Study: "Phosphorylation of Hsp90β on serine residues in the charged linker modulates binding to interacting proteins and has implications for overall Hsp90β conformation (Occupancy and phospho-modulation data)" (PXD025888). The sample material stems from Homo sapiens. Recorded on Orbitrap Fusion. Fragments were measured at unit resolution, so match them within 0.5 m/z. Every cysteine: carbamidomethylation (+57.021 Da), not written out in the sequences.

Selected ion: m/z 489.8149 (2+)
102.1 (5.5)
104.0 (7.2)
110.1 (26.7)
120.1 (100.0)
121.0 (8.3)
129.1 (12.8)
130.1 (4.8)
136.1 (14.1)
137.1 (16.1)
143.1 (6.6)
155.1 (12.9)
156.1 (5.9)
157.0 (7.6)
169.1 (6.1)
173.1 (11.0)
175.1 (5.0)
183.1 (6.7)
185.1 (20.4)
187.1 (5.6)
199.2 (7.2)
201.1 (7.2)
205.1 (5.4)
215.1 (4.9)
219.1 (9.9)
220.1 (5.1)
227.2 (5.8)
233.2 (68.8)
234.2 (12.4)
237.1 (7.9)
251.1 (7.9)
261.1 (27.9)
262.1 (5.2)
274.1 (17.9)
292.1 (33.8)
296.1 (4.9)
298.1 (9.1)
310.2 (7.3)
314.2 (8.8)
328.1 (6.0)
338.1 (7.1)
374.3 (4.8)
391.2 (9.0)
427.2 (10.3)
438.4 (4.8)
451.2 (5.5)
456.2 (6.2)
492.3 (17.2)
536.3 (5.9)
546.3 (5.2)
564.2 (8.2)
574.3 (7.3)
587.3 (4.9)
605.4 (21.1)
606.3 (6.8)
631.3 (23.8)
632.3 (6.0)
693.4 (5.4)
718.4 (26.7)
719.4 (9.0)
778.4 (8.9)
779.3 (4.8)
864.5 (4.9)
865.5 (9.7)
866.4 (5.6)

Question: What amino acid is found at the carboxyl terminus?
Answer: K, that is, lysine.

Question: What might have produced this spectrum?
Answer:
  LFLLTVHK[Label:13C(6)15N(2)] (prob. 99%)

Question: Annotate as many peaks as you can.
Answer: [(155.1, "y1"), (292.1, "y2"), (391.2, "y3"), (492.3, "y4"), (605.4, "y5"), (718.4, "y6"), (865.5, "y7"), (261.1, "b2"), (374.3, "b3"), (137.1, "y1-H2O"), (274.1, "y2-H2O"), (587.3, "y5-H2O"), (233.2, "a2"), (110.1, "imm H"), (120.1, "imm F"), (606.3, "y5 13C"), (719.4, "y6 13C"), (866.4, "y7 13C")]

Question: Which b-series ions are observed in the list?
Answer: b2 and b3.

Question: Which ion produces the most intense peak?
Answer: m/z 120.1 corresponds to imm F, i.e. the immonium ion of phenylalanine.

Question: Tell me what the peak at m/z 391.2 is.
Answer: m/z 391.2 is assigned as y3, that is, the last 3 residues (VHK), charge 1+.

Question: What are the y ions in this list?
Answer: y1, y2, y3, y4, y5, y6 and y7.